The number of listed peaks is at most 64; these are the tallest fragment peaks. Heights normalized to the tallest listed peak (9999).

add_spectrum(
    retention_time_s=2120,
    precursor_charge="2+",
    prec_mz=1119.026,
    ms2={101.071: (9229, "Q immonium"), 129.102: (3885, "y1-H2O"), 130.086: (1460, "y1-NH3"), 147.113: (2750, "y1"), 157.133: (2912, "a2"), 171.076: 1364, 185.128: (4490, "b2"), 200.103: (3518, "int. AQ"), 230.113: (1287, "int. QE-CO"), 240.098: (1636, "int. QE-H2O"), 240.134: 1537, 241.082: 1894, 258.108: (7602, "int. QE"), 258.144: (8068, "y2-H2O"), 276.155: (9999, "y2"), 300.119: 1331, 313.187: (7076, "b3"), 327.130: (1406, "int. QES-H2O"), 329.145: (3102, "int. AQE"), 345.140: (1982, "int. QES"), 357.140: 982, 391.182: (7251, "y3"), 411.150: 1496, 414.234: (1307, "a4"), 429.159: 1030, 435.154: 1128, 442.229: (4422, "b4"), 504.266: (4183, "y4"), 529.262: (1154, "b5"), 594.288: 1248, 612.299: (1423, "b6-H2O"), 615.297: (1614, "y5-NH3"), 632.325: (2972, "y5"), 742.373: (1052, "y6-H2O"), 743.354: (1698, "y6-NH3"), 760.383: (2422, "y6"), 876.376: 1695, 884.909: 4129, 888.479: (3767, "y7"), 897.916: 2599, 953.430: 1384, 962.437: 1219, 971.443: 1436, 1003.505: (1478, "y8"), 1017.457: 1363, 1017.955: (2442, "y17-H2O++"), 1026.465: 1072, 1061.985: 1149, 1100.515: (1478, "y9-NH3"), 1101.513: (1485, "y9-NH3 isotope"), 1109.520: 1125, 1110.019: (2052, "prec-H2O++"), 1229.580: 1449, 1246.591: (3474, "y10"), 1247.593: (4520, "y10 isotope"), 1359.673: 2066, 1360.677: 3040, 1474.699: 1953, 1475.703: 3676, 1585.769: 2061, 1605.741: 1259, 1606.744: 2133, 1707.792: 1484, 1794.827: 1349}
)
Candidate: LAQESTM(+15.99)DVENDKQQLDEK
Est. probability: 90%
Mods: oxidation on M7 | Monoisotopic mass: 2236.0165 Da | Matched intensity: 71% | Bond coverage: 13 of 18 | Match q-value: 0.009 | Source protein: Myosin-1 (Myh1, Q5SX40) | Taxon: Mus musculus | Order not shown by the fragments: L1-A2, T6-V9, E10-N11

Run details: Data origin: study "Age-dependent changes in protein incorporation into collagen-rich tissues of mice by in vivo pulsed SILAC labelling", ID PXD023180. The sample comes from Mus musculus. Conditions of this sample: treatment: pulsed SILAC heavy lysine diet. Cleavage enzyme: trypsin. MS/MS fragmentation: HCD.